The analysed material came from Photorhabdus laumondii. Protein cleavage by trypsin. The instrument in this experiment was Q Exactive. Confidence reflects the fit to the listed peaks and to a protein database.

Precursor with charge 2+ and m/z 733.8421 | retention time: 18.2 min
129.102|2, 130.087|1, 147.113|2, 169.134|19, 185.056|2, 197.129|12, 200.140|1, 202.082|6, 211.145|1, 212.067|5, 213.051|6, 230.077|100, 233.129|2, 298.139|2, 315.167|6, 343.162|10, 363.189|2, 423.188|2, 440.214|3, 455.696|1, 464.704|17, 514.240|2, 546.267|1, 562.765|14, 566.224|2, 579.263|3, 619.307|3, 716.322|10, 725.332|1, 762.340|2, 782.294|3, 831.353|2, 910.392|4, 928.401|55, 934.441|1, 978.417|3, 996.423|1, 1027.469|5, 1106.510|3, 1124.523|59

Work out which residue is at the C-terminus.
K = lysine.

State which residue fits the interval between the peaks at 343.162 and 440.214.
The two peaks differ by 97.052; this matches proline (P), residue mass 97.053.

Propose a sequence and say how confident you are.
1. DNIPVPDHSESEK, almost certain

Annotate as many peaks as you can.
129.102 = y1-H2O, 130.087 = y1-NH3, 147.113 = y1, 169.134 = int. PV-CO, 197.129 = int. PV, 202.082 = a2, 211.145 = int. IP, 212.067 = b2-H2O, 213.051 = b2-NH3, 230.077 = b2, 315.167 = a3, 343.162 = b3, 363.189 = y3, 423.188 = b4-NH3, 440.214 = b4, 455.696 = y8-H2O(2+), 464.704 = y8(2+), 514.240 = y9(2+), 546.267 = int. PVPDH, 562.765 = y10(2+), 566.224 = int. PDHSE, 579.263 = y5, 619.307 = y11(2+), 716.322 = y6, 725.332 = parent-NH3(2+), 831.353 = y7, 910.392 = y8-H2O, 928.401 = y8, 1027.469 = y9, 1106.510 = y10-H2O, 1124.523 = y10

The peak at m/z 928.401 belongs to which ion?
m/z 928.401 is assigned as y8, that is, the last 8 residues (PDHSESEK), charge 1+.